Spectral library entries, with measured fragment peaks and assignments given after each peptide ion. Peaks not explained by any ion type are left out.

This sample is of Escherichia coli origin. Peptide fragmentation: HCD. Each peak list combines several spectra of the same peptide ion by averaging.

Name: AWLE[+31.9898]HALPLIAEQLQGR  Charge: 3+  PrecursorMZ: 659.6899
101.07 16 immonium Q
102.06 12 immonium E
110.07 26 immonium H
173.09 13 int. AE-CO
175.12 19 y1
201.09 18 int. AE
232.14 26 y2
329.14 11 int. AEQ
360.20 32 y3
473.28 47 y4
475.74 28 b8++
532.28 18 b9++
584.31 13 y5-NH3
601.34 45 y5
730.38 62 y6
740.34 34 b6
784.39 14 y7-NH3
801.42 100 y7
853.42 78 b7
914.51 29 y8
915.50 14 y8 M+1
1063.56 69 b9
1176.65 18 b10
Probability correct: 99%